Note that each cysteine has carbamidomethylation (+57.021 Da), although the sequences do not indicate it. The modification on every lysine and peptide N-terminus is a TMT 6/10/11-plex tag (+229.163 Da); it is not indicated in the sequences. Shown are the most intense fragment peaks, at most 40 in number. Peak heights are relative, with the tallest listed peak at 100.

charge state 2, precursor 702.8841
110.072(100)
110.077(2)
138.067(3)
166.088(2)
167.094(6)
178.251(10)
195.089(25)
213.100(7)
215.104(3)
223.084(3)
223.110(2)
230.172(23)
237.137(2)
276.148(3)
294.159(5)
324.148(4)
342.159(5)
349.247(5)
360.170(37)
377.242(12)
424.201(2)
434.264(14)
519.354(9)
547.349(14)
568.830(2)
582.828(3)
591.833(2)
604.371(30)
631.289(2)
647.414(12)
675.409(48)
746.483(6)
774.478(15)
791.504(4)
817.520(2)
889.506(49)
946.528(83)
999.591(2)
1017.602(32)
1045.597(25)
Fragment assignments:
imm H 110.072
y1 166.088
HG-CO internal 167.094
HG internal 195.089
VD internal 215.104
y2 223.110
cleaved tag 230.172
VH internal 237.137
GVH internal 294.159
y3-H2O 342.159
a1 349.247
y3 360.170
b1 377.242
b2 434.264
a3 519.354
b3 547.349
b10-H2O^2 582.828
b10^2 591.833
b4 604.371
y6 631.289
a5 647.414
b5 675.409
a6 746.483
b6 774.478
b7 889.506
b8 946.528
a9 1017.602
b9 1045.597
Interpretation: FGLGAVDGVHGF
Certainty: 99%
Modified residues: only the fixed ones; Theoretical neutral mass: 1403.7400 Da; Error: +9.7 ppm; Intensity explained: 93%; Source protein: D-lactate dehydrogenase (cytochrome) (Dhaf_3228, B8G1J4); Species: Desulfitobacterium hafniense; Measured neutral mass: 1403.754 Da; Termini: one end was not made by the enzyme; Residues whose order the peaks leave open: none

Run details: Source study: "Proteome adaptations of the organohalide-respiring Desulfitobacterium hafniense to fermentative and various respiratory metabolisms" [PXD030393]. Organism(s): Desulfitobacterium hafniense DCB-2. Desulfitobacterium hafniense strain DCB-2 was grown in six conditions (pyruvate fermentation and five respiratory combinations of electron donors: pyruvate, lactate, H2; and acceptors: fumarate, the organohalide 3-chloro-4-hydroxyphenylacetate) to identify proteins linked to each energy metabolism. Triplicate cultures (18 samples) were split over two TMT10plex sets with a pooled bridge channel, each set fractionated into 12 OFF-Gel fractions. The sample: strain: DCB-2; material: cells; extract: OFF-Gel peptide fraction; fraction: 05. Proteolytic enzyme: trypsin. Instrument: Orbitrap Fusion Lumos (fragmentation by HCD).